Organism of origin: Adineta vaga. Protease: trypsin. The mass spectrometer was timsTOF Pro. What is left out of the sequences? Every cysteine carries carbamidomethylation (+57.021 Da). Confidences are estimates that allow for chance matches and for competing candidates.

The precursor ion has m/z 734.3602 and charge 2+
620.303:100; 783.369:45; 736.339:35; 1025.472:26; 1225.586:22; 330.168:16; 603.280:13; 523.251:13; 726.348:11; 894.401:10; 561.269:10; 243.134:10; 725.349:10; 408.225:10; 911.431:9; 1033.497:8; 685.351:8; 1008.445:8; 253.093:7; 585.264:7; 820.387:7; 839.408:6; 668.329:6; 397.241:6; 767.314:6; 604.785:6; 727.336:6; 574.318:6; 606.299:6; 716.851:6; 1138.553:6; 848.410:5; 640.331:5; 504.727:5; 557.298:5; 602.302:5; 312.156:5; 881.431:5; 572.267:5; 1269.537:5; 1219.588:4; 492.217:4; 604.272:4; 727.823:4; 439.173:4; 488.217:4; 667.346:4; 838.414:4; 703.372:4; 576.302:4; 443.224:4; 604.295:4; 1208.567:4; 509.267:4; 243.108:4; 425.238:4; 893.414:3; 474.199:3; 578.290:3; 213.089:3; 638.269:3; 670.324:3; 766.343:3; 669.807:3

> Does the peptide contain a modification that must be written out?
No, nothing to report.

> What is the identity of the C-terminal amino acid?
Residue: lysine (K).

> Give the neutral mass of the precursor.
The expression (m/z − 1.00728) × 2 evaluates to 1466.706 Da.

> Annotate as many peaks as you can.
{"213.089": "int PD", "243.108": "int NQ", "243.134": "b2", "312.156": "b3-H2O", "330.168": "b3", "408.225": "y3", "425.238": "b4-H2O", "443.224": "int SLNQ", "474.199": "int PDFN", "504.727": "y8-NH3++", "523.251": "y4", "557.298": "b5", "561.269": "y9-NH3++", "603.280": "y5-NH3", "604.295": "y10-H2O++", "604.785": "y10-NH3++", "620.303": "y5", "667.346": "b6-H2O", "668.329": "b6-NH3", "685.351": "b6", "725.349": "parent-H2O++", "766.343": "y6-NH3", "783.369": "y6", "848.410": "b7", "893.414": "y7-H2O", "894.401": "y7-NH3", "911.431": "y7", "1008.445": "y8-NH3", "1025.472": "y8", "1138.553": "y9", "1208.567": "y10-NH3", "1225.586": "y10"}

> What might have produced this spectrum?
* LESLNQYPDFNK (confidence 0.99)